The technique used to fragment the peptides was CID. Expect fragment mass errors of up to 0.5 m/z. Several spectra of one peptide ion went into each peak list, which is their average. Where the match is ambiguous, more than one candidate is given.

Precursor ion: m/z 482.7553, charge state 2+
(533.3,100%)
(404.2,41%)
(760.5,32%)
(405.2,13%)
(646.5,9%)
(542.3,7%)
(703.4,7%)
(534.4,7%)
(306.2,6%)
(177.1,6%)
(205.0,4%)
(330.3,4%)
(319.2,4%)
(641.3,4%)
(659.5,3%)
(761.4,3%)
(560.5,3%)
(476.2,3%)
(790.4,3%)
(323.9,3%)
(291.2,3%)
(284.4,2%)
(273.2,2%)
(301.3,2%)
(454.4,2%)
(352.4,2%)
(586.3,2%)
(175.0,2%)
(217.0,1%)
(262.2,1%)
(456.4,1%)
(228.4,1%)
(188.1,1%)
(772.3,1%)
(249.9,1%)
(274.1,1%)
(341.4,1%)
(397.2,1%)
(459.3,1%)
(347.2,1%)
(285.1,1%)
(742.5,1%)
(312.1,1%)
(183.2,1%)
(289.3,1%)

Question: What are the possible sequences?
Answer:
* GFGGIGAVMR 0.99

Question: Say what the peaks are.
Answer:
- 306.2: y2
- 476.2: y4
- 533.3: y5
- 646.5: y6
- 323.9: y6(2+)
- 703.4: y7
- 352.4: y7(2+)
- 760.5: y8
- 454.4: y9(2+)
- 205.0: b2
- 319.2: b4
- 560.5: b7
- 659.5: b8
- 790.4: b9
- 301.3: b4-H2O
- 542.3: b7-H2O
- 641.3: b8-H2O
- 177.1: a2
- 291.2: a4
- 534.4: y5 isotope
- 761.4: y8 isotope

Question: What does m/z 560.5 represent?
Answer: m/z 560.5: b7, the first 7 residues (GFGGIGA), charge 1+.

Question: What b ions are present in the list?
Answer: b2, b4, b7, b8 and b9.